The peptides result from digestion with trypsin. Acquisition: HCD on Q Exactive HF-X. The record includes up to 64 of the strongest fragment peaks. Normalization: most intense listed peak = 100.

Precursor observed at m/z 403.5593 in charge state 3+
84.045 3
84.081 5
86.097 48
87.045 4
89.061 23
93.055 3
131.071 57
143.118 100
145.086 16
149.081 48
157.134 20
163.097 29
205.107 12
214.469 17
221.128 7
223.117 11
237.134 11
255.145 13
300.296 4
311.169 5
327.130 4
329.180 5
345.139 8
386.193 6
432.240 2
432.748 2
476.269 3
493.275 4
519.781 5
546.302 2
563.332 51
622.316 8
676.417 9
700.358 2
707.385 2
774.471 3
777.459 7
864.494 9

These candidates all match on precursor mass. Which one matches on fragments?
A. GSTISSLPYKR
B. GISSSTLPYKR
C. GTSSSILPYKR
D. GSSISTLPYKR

Choice B, GISSSTLPYKR. b and y ions matched in the spectrum: 2 for A, 7 for B, 2 for C and 5 for D.

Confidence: secure, 99%
Peaks accounted for:
143.12,a2
563.33,y4
86.10,imm L/I
864.49,y7
676.42,y5
777.46,y6
519.78,y9(2+)
84.08,imm K-NH3
476.27,y8(2+)
546.30,y4-NH3
432.75,y7(2+)